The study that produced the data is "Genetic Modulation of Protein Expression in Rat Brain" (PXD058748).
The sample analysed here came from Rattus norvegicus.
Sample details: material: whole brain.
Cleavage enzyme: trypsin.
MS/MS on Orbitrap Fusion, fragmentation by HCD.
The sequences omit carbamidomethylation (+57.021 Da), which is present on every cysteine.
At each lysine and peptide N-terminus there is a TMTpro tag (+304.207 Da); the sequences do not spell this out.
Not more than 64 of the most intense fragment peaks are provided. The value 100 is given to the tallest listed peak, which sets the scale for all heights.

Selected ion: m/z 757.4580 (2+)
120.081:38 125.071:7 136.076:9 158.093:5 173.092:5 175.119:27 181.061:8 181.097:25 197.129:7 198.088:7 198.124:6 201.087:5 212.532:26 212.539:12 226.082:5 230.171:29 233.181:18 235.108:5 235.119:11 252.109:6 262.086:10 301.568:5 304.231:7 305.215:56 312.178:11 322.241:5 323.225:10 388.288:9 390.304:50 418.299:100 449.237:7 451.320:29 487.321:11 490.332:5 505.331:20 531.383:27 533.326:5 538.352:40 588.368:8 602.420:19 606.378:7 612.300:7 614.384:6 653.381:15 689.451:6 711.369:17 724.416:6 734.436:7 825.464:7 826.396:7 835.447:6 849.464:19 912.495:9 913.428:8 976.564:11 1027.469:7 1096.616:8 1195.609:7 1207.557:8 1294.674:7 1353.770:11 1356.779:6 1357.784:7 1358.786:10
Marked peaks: 451.320 = y1, 538.352 = y2, 653.381 = y3, 724.416 = y4, 825.464 = y5, 912.495 = y6, 1096.616 = y8, 418.299 = b1, 531.383 = b2, 602.420 = b3, 689.451 = b4, 976.564 = b7, 390.304 = a1, 305.215 = whole tag
Best match: ILASTADSK (confidence 0.99)
Modifications: only the fixed ones | Monoisotopic mass: 1512.9009 Da | Mass error: +0.4 ppm | Explained intensity: 42% | Backbone bonds with an ion: 8 of 8 | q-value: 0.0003 | Protein's organism: Rattus norvegicus | Residues whose order the peaks leave open: none